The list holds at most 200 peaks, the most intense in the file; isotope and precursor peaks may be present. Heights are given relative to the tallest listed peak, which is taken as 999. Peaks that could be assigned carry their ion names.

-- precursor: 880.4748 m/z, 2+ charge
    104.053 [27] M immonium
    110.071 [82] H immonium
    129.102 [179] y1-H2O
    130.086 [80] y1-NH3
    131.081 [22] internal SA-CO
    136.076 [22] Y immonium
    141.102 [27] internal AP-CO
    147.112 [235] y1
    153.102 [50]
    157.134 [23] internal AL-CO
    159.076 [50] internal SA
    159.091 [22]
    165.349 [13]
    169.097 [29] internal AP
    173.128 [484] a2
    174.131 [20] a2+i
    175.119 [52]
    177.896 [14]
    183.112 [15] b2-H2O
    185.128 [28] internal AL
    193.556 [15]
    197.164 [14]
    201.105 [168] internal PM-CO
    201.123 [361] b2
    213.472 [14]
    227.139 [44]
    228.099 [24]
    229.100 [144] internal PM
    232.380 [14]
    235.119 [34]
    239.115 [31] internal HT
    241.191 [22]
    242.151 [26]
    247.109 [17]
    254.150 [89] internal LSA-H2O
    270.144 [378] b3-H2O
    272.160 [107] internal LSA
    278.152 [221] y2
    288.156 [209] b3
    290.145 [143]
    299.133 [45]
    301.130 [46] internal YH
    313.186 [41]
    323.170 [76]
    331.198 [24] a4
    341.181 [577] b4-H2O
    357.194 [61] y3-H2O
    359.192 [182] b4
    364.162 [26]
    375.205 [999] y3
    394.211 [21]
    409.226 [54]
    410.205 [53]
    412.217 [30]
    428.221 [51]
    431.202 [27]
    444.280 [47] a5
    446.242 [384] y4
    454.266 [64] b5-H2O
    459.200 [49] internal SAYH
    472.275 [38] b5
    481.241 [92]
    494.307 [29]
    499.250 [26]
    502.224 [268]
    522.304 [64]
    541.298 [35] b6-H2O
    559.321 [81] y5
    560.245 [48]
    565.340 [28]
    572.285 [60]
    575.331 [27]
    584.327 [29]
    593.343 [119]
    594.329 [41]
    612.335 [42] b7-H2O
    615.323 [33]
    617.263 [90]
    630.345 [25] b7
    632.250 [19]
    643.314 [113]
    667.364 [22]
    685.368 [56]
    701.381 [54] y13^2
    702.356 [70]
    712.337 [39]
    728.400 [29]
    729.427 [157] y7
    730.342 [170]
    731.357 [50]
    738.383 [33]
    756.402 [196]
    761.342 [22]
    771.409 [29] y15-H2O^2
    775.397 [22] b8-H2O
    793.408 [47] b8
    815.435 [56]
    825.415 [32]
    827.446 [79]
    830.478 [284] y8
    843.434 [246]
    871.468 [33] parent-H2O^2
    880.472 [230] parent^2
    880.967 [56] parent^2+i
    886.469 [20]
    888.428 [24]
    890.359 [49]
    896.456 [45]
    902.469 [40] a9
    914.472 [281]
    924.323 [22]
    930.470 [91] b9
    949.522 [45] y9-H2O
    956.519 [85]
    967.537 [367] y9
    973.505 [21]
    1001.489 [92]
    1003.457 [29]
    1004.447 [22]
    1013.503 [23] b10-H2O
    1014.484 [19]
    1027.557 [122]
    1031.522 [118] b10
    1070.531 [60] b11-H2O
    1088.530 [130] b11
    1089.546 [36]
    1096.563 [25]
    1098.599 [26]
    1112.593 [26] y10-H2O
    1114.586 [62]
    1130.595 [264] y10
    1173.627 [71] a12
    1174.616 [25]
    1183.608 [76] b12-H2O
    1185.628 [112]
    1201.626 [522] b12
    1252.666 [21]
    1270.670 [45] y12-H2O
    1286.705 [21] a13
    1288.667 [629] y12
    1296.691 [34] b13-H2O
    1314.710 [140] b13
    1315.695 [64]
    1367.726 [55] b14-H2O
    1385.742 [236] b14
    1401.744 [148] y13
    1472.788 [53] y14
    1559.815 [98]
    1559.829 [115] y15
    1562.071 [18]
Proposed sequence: SLSALSAYHTGLIAPMK, probability 0.99
Modifications: none
Precursor mass error: +0.7 ppm
Cleavages seen: 14 of 16
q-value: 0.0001
Order taken from the database: S1-L2, S6-A7

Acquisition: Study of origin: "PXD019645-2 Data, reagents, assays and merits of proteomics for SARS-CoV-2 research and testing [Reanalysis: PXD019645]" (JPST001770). Protease: trypsin. MS instrument: Orbitrap Fusion Lumos.